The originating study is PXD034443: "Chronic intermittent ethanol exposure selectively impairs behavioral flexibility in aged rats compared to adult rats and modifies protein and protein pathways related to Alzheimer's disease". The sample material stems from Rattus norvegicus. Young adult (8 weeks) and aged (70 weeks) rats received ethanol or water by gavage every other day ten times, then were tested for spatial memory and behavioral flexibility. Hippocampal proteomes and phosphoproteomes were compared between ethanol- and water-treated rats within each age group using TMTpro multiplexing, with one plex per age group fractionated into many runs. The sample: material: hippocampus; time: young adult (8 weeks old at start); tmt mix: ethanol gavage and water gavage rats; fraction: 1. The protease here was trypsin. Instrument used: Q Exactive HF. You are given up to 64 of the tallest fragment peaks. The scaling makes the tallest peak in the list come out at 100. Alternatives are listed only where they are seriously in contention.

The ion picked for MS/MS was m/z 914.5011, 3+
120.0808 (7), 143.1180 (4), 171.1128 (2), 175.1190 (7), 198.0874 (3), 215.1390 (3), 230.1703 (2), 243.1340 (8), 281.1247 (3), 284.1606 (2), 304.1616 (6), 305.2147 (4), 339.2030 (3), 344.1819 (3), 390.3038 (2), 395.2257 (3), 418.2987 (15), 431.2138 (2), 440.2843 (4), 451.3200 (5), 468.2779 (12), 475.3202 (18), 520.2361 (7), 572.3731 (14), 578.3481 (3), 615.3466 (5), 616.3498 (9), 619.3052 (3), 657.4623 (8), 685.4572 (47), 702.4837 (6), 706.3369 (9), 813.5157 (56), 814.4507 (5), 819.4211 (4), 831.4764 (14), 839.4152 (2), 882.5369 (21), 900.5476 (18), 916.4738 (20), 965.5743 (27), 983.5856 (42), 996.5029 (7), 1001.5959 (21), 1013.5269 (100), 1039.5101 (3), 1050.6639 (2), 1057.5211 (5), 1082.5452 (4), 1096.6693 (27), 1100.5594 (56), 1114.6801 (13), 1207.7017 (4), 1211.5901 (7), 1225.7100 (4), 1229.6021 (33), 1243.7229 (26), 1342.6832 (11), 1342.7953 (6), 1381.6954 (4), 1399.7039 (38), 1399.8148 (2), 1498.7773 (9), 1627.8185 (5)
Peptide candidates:
1) (tmtpro)-IGPLQSTLEVGLESPPLSVSEER	very high, 99%
Modified residues: a TMTpro tag on the N-terminus
Chemical formula: C114[13C]7H202N28[15N]2O41
Precursor mass error: -0.2 ppm
Bonds covered: 21 of 22
Observed mass: 2740.481 Da
Assigned peaks:
120.0808 7 n/a
143.1180 4 internal GL-CO
171.1128 2 internal GL
175.1190 7 y1
198.0874 3 n/a
215.1390 3 internal TL
230.1703 2 n/a
243.1340 8 internal LE
281.1247 3 n/a
284.1606 2 n/a
304.1616 6 y2
305.2147 4 cleaved tag
339.2030 3 internal PLQ
344.1819 3 internal TLE
390.3038 2 a1
395.2257 3 n/a
418.2987 15 b1
431.2138 2 internal STLE
440.2843 4 n/a
451.3200 5 n/a
468.2779 12 n/a
475.3202 18 b2
520.2361 7 y4
572.3731 14 b3
578.3481 3 n/a
615.3466 5 n/a
616.3498 9 n/a
619.3052 3 y5
657.4623 8 a4
685.4572 47 b4
702.4837 6 n/a
706.3369 9 y6
813.5157 56 b5
814.4507 5 n/a
819.4211 4 y7
831.4764 14 n/a
839.4152 2 n/a
882.5369 21 b6-H2O
900.5476 18 b6
916.4738 20 y8
965.5743 27 n/a
983.5856 42 b7-H2O
996.5029 7 y9-NH3
1001.5959 21 b7
1013.5269 100 y9
1039.5101 3 n/a
1050.6639 2 n/a
1057.5211 5 n/a
1082.5452 4 y10-H2O
1096.6693 27 b8-H2O
1100.5594 56 y10
1114.6801 13 b8
1207.7017 4 n/a
1211.5901 7 y11-H2O
1225.7100 4 b9-H2O
1229.6021 33 y11
1243.7229 26 b9
1342.6832 11 y12
1342.7953 6 b10
1381.6954 4 y13-H2O
1399.7039 38 y13
1399.8148 2 b11
1498.7773 9 y14
1627.8185 5 y15